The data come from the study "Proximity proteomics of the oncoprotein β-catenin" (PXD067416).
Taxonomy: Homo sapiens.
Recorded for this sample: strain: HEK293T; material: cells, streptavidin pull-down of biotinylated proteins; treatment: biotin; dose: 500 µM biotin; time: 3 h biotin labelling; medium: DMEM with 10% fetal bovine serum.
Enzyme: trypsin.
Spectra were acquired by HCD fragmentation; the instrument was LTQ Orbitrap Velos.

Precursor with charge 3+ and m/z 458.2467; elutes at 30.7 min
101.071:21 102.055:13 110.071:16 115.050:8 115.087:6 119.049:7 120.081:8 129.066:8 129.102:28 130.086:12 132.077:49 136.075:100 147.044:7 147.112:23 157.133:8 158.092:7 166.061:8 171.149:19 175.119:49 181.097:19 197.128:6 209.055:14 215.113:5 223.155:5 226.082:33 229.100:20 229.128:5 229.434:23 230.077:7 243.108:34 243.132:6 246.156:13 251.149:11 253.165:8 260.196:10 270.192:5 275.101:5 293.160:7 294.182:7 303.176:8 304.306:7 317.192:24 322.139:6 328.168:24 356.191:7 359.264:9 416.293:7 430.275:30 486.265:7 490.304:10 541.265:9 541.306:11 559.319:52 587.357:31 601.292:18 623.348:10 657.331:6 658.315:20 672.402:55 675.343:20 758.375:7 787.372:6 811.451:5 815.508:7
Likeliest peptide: LRSEDGQPMVLK, probability 0.99
Share of listed intensity explained: 21%; Cleavages seen: 9 of 11; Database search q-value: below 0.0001; Protein: Lysine-specific demethylase 3B (KDM3B, Q7LBC6); Protein positions: 1473-1484; Protein's organism: Homo sapiens; Observed mass: 1371.718 Da
Annotation:
101.071 21 imm Q
102.055 13 imm E
110.071 16 ?
115.050 8 ?
115.087 6 ?
119.049 7 ?
120.081 8 ?
129.066 8 ?
129.102 28 y1-H2O
130.086 12 y1-NH3
132.077 49 ?
136.075 100 ?
147.044 7 ?
147.112 23 y1
157.133 8 ?
158.092 7 ?
166.061 8 ?
171.149 19 ?
175.119 49 ?
181.097 19 ?
197.128 6 ?
209.055 14 ?
215.113 5 ?
223.155 5 ?
226.082 33 ?
229.100 20 ?
229.128 5 ?
229.434 23 ?
230.077 7 ?
243.108 34 ?
243.132 6 ?
246.156 13 ?
251.149 11 ?
253.165 8 b2-NH3
260.196 10 y2
270.192 5 b2
275.101 5 ?
293.160 7 ?
294.182 7 y5^2
303.176 8 ?
304.306 7 ?
317.192 24 ?
322.139 6 ?
328.168 24 ?
356.191 7 ?
359.264 9 y3
416.293 7 ?
430.275 30 ?
486.265 7 b4
490.304 10 y4
541.265 9 ?
541.306 11 ?
559.319 52 ?
587.357 31 y5
601.292 18 b5
623.348 10 ?
657.331 6 ?
658.315 20 b6
672.402 55 ?
675.343 20 ?
758.375 7 ?
787.372 6 ?
811.451 5 ?
815.508 7 ?